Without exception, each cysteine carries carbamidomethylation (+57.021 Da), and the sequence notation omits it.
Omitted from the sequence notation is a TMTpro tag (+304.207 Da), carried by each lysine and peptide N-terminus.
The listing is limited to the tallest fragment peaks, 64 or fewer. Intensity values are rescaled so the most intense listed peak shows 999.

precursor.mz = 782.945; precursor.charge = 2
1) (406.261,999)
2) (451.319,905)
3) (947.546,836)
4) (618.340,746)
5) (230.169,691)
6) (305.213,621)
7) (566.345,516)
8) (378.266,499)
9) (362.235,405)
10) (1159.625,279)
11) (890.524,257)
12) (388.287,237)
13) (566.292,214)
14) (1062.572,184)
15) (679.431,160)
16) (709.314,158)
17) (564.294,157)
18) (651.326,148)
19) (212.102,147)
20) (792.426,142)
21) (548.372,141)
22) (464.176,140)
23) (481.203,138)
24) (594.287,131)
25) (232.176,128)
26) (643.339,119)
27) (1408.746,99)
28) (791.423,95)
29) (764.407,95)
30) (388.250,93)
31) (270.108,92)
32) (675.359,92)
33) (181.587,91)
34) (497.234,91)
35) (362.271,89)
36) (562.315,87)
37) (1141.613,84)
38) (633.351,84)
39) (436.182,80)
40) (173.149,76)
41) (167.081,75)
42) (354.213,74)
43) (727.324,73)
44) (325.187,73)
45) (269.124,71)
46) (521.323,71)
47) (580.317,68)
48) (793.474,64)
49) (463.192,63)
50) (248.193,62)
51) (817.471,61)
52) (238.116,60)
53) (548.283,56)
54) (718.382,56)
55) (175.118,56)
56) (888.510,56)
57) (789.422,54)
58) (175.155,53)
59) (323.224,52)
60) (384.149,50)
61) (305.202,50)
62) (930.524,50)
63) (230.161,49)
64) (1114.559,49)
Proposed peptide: TPN[Deamidated]GPNIDK
Conf.: almost certain
Formula: C56[13C]14H115N13[15N]4O22
Explained intensity: 60%
Cleavages seen: 8 of 8
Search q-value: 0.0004
Source protein: Heat shock protein 105 kDa (Hsph1, Q61699)
Peaks accounted for:
* 212.10 = int PN
* 269.12 = int GPN
* 270.11 = int PN[Deamidated]G
* 305.21 = intact tag
* 325.19 = int PNI
* 378.27 = a1
* 384.15 = int N[Deamidated]GPN
* 406.26 = b1
* 451.32 = y1
* 481.20 = int PN[Deamidated]GPN
* 566.35 = y2
* 580.32 = y8^2
* 594.29 = int PN[Deamidated]GPNI
* 618.34 = b3
* 675.36 = b4
* 679.43 = y3
* 793.47 = y4
* 890.52 = y5
* 930.52 = y6-NH3
* 947.55 = y6
* 1062.57 = y7
* 1114.56 = b8
* 1141.61 = y8-H2O
* 1159.63 = y8

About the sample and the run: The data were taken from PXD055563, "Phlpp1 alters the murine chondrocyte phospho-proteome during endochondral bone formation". The analysed material came from Mus musculus. Sample conditions: material: chondrocytes; extract: total protein (unenriched); fraction: 10. Digestion enzyme: trypsin. Run on Orbitrap Fusion Lumos.